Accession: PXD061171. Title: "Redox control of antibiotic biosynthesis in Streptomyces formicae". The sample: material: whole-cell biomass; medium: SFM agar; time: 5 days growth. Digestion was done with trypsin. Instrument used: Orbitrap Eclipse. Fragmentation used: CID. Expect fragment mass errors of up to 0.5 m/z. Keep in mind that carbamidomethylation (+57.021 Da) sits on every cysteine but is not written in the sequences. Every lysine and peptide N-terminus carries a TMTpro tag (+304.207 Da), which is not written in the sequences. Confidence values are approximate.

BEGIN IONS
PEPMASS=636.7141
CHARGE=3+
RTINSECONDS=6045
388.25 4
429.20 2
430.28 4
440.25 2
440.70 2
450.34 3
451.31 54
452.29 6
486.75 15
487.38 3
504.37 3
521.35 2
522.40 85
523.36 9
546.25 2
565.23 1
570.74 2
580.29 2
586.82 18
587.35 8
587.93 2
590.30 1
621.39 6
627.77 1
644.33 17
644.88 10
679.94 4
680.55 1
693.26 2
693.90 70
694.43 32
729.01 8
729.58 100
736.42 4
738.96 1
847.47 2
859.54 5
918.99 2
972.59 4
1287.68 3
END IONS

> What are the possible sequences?
AAVLAEIAEDVAK
Confidence: confident, 99%
Not ruled out: nothing close

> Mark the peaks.
* 451.31 = y1
* 452.29 = y1 iso1
* 486.75 = b7++
* 504.37 = y2-H2O
* 522.40 = y2 or b8++
* 586.82 = b9++
* 621.39 = y3
* 644.33 = b10++
* 693.90 = b11++
* 729.58 = b12++
* 736.42 = y4
* 859.54 = b6
* 972.59 = b7
* 1287.68 = b10

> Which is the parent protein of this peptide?
RNA helicase (KY5_3880, A0A291QBF1), residues 44 to 56.

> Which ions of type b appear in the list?
b6, b7, b9, b10, b11 and b12.

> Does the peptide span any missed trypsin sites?
None.

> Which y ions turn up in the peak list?
y1, y3 and y4.